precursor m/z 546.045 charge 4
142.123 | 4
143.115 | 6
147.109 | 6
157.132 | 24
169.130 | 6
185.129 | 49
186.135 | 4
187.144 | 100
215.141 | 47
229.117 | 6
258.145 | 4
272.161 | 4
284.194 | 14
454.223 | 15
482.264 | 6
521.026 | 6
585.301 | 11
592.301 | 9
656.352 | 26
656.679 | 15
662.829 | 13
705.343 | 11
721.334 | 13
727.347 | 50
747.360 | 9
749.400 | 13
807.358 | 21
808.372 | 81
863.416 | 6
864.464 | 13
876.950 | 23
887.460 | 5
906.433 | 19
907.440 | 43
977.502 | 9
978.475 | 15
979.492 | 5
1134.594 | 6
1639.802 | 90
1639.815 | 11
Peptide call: TITILPGDHVGTEVC(+57.02)KEAIK (60%); else something else (40%)
Observed mass: 2180.151 Da
Explained peaks:
142.123 | 4 <?>
143.115 | 6 <?>
147.109 | 6 <?>
157.132 | 24 <?>
169.130 | 6 <?>
185.129 | 49 <?>
186.135 | 4 <?>
187.144 | 100 <a2>
215.141 | 47 <b2>
229.117 | 6 <?>
258.145 | 4 <internal VGT>
272.161 | 4 <?>
284.194 | 14 <?>
454.223 | 15 <?>
482.264 | 6 <?>
521.026 | 6 <?>
585.301 | 11 <?>
592.301 | 9 <?>
656.352 | 26 <y18^3>
656.679 | 15 <?>
662.829 | 13 <?>
705.343 | 11 <?>
721.334 | 13 <?>
727.347 | 50 <?>
747.360 | 9 <?>
749.400 | 13 <?>
807.358 | 21 <?>
808.372 | 81 <?>
863.416 | 6 <?>
864.464 | 13 <?>
876.950 | 23 <y16^2>
887.460 | 5 <?>
906.433 | 19 <?>
907.440 | 43 <?>
977.502 | 9 <?>
978.475 | 15 <?>
979.492 | 5 <?>
1134.594 | 6 <y10>
1639.802 | 90 <?>
1639.815 | 11 <y15>

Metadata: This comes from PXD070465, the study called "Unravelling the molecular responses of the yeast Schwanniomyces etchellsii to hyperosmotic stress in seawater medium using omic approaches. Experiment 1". Recorded for this sample: organism: Schwanniomyces etchellsii; strain: CECT 11406; material: yeast cells. Enzymatic digestion was performed using trypsin. Instrument | TripleTOF 6600+.